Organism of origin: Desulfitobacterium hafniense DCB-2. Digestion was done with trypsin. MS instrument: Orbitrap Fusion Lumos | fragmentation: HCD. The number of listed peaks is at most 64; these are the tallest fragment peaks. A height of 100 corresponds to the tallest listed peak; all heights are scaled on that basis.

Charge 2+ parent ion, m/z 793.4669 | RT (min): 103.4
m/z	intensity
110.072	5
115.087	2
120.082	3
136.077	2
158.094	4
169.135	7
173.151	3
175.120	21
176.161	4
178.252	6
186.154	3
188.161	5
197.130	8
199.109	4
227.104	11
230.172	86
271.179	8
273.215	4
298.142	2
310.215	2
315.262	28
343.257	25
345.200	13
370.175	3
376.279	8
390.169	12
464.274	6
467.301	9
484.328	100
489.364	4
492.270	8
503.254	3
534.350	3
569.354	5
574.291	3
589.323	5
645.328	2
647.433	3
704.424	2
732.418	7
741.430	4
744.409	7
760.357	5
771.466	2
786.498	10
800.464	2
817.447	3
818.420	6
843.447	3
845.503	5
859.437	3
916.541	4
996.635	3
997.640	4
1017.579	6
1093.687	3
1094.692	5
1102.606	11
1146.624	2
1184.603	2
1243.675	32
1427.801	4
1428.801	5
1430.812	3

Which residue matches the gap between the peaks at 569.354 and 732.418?
For a gap of 163.064, the match is tyrosine (Y), with residue mass 163.063.

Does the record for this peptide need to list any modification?
Yes. To report: a TMT 6/10/11-plex tag on the N-terminus.

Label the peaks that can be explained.
- 484.328: y4
- 230.172: cleaved tag
- 1243.675: y11
- 315.262: a1
- 343.257: b1
- 175.120: y1
- 390.169: int(PEY)
- 1102.606: b8
- 227.104: int(PE)
- 467.301: y4-NH3
- 271.179: y2-NH3
- 197.130: int(PV)
- 732.418: b4
- 169.135: int(PV-CO)
- 1017.579: y9
- 569.354: b3
- 845.503: b5
- 199.109: int(PE-CO)
- 916.541: b6
- 741.430: y7
- 158.094: y1-NH3
- 503.254: int(PEYL)
- 574.291: int(PEYLA)
- 136.077: imm(Y)
- 310.215: int(PVL)
- 704.424: a4
- 645.328: int(PEYLAA)
- 1146.624: y10

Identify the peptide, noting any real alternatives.
[TMT6plex]-IPEYLAADPVLR [99%]
Probably co-isolated: [TMT6plex]-DFPPLPAEIK[TMT6plex]/2 at m/z 792.98, with y1 376.279, y2 489.364, b2 492.270, b3 589.323, y5 786.498, y7 996.635, y8 1093.687